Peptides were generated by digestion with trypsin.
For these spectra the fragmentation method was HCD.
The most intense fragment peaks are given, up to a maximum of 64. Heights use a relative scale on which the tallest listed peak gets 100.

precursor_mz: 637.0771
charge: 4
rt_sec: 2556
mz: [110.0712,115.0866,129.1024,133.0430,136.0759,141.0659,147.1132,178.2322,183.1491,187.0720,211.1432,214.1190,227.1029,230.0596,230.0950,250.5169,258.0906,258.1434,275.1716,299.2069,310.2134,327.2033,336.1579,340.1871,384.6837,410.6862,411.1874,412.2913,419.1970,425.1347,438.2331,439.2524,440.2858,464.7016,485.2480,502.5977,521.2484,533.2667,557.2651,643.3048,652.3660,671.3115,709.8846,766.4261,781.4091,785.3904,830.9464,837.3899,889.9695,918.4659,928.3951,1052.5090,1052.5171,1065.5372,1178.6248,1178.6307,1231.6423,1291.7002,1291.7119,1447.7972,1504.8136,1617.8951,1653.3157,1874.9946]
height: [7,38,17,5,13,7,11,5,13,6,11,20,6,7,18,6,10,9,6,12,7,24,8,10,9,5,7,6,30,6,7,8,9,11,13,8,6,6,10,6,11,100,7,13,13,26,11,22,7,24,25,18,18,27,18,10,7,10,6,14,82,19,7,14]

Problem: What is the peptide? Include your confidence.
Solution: ADDRVNPC[Carbamidomethyl]IGGVILFHETLYQK, 99%

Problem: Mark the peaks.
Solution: 110.0712 [immonium H], 129.1024 [y1-H2O], 133.0430 [immonium C(cam)], 136.0759 [immonium Y], 147.1132 [y1], 187.0720 [b2], 214.1190 [VN internal], 230.0950 [PC[Carbamidomethyl]-CO internal], 258.0906 [PC[Carbamidomethyl] internal], 258.1434 [y2-NH3], 275.1716 [y2], 327.2033 [IGGV internal], 336.1579 [b6²⁺], 384.6837 [b7²⁺], 438.2331 [y3], 464.7016 [b8²⁺], 485.2480 [DRVN internal], 521.2484 [b9²⁺], 533.2667 [y8²⁺], 557.2651 [b5], 652.3660 [y5], 671.3115 [b6], 781.4091 [y6], 918.4659 [y7], 928.3951 [b8], 1065.5372 [y8], 1178.6248 [y9], 1291.7002 [y10], 1447.7972 [y12], 1504.8136 [y13], 1617.8951 [y14], 1874.9946 [y16]

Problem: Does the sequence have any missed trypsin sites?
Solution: The enzyme failed to cut after R4, giving a count of 1.

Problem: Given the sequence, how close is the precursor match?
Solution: The calculated m/z equals 637.0771; accordingly, the error equals -0.1 ppm.